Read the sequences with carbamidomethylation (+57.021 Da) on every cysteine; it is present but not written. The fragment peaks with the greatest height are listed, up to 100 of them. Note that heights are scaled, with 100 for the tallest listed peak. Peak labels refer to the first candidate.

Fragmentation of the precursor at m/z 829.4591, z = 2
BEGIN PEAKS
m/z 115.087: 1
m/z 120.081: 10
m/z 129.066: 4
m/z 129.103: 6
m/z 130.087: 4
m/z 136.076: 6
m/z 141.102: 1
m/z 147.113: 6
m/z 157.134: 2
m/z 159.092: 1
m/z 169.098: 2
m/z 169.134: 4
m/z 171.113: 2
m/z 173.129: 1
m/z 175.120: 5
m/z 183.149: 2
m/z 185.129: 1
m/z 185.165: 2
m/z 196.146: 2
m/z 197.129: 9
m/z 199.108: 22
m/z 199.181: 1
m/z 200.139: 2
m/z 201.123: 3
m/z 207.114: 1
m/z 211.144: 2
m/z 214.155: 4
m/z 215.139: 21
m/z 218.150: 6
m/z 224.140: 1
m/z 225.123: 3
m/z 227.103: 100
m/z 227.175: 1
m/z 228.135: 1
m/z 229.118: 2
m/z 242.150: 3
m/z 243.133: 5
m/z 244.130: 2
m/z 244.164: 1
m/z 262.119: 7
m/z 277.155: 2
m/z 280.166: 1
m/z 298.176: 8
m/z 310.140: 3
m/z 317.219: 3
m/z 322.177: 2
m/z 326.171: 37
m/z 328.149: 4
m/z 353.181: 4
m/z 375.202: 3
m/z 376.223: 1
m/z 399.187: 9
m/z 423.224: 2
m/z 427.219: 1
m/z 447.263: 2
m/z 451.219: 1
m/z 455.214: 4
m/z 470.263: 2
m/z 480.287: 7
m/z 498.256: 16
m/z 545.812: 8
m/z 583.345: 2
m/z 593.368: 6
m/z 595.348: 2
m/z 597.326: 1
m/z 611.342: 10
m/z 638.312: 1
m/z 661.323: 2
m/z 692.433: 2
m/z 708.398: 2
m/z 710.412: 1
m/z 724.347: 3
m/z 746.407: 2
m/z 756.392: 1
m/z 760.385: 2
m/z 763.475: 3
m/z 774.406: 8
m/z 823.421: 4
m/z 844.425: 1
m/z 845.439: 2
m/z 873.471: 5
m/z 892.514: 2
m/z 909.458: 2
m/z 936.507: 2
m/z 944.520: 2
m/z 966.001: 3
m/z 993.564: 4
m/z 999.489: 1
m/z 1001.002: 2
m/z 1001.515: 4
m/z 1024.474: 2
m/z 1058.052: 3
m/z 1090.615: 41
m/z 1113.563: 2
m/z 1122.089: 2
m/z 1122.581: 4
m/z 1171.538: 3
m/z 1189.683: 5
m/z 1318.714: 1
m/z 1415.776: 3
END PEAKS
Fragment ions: 147.11 is y1 +K; 218.15 is y2 +A; 317.22 is y3 +V; 480.29 is y4 +Y; 593.37 is y5 +I; 692.43 is y6 +V; 763.48 is y7 +A; 892.51 is y8 +E; 993.56 is y9 +T; 1090.62 is y10 +P; 545.81 is y10^2; 1189.68 is y11 +V; 595.35 is y11^2; 1318.71 is y12 +E; 1415.78 is y13 +P; 708.40 is y13^2; 243.13 is b2 +EI; 129.10 is y1-18; 130.09 is y1-17; 200.14 is y2-18; 201.12 is y2-17; 225.12 is b2-18; 322.18 is b3-18; 451.22 is b4-18; 215.14 is a2; 280.17 is int(VPT-18); 298.18 is int(VPT); 310.14 is int(PTE-18); 326.17 is int(PEV); 328.15 is int(PTE); 376.22 is int(VIY); 399.19 is int(PTEA); 423.22 is int(PEVP); 427.22 is int(EVPT); 447.26 is int(AVIY); 498.26 is int(PTEAV); 611.34 is int(PTEAVI); 136.08 is Imm-Y
Best match: EIPEVPTEAVIYVAK (99%)
Modifications: none
Formula: C77H124N16O24
Monoisotopic mass: 1656.8974 Da
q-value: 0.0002
Observed mass: 1656.904 Da
Order taken from the database: E1-I2
Probable co-eluting peptide: FNLLFSNGQFGESAK (2+), giving 262.12 is b2; 375.20 is b3; 638.31 is y6; 1024.47 is y10; 1171.54 is y11

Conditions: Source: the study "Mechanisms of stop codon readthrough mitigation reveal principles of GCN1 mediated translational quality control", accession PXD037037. The study covers Caenorhabditis elegans and Homo sapiens. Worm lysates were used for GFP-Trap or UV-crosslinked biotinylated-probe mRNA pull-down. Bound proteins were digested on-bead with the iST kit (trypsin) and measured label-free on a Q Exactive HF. Proteins were proteolysed with trypsin. MS/MS on Q Exactive HF, fragmentation by HCD.